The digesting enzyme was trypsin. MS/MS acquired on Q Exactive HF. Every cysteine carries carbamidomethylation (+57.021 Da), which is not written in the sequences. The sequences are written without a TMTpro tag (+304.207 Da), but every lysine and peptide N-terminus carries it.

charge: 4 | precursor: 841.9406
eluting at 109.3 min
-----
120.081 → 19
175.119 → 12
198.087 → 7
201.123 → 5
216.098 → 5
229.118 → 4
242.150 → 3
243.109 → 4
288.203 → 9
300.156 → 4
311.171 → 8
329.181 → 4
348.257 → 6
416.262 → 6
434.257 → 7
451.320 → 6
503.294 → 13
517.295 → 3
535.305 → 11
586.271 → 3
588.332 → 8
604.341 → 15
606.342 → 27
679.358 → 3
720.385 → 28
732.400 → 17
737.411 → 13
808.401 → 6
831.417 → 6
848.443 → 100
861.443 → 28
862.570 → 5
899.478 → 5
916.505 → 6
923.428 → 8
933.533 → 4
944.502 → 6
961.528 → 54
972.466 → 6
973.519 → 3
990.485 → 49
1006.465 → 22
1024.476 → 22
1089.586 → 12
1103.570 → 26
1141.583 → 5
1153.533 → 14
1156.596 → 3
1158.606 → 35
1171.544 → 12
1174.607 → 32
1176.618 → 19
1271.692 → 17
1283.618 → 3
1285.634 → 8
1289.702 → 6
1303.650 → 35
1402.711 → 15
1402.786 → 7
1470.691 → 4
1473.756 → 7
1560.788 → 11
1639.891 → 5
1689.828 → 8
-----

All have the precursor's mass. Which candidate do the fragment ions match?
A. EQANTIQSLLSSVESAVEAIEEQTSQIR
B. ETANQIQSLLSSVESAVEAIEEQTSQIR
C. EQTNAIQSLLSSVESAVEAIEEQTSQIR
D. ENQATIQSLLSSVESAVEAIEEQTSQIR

(B)
Totals of matched b and y ions: 22 for A, 25 for B, 22 for C and 22 for D.

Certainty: confident, 99%
Peak identities: 848.443 (b5), 961.528 (b6), 990.485 (y8), 1303.650 (y11), 1158.606 (b8-H2O), 1174.607 (y10), 720.385 (b4), 861.443 (y7), 606.342 (b3), 1103.570 (y9), 1176.618 (b8), 732.400 (y6), 1271.692 (b9-H2O), 1402.711 (y12), 604.341 (y5), 503.294 (y4), 1089.586 (b7), 175.119 (y1), 1560.788 (y14), 535.305 (b2), 288.203 (y2), 1689.828 (y15), 311.171 (int(IQS-H2O)), 588.332 (b3-H2O), 1285.634 (y11-H2O), 1473.756 (y13), 1402.786 (b10), 434.257 (b1), 198.087 (int(QS-H2O)), 972.466 (y8-H2O), 831.417 (b5-NH3), 1289.702 (b9), 944.502 (b6-NH3), 416.262 (y3), 216.098 (int(QS)), 201.123 (int(SL)), 229.118 (int(VE)), 933.533 (a6), 329.181 (int(IQS)), 243.109 (int(NQ)), 300.156 (int(AVE)), 242.150 (int(QI)), 517.295 (b2-H2O), 1156.596 (y10-H2O)